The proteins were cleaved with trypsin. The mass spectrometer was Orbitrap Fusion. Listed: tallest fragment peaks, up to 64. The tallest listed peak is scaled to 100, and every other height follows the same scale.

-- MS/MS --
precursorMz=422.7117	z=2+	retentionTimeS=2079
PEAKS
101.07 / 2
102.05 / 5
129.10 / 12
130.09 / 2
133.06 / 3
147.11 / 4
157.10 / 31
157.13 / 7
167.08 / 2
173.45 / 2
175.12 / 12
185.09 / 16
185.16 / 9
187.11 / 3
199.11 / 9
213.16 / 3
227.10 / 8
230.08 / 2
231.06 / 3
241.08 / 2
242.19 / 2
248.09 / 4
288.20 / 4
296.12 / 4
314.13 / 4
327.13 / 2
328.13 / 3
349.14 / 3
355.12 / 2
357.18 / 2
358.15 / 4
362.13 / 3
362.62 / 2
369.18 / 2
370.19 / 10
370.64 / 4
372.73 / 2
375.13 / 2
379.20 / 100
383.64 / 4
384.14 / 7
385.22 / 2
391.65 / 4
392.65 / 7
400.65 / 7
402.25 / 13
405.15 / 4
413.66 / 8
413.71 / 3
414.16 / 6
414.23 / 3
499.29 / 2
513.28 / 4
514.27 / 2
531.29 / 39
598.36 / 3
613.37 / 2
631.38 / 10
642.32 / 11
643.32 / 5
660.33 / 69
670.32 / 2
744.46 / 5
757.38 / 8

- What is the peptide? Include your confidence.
  SPEENLR
Certainty: 99%

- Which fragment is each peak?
  m/z 379.20: y6²⁺
m/z 660.33: y5
m/z 531.29: y4
m/z 157.10: a2
m/z 185.09: b2
m/z 402.25: y3
m/z 175.12: y1
m/z 642.32: y5-H2O
m/z 370.19: y6-H2O²⁺
m/z 199.11: int(PE-CO)
m/z 227.10: int(PE)
m/z 757.38: y6
m/z 102.05: Imm-E
m/z 314.13: b3
m/z 288.20: y2
m/z 513.28: y4-H2O
m/z 296.12: b3-H2O
m/z 413.71: prec-H2O²⁺
m/z 385.22: y3-NH3
m/z 167.08: b2-H2O
m/z 357.18: int(ENL)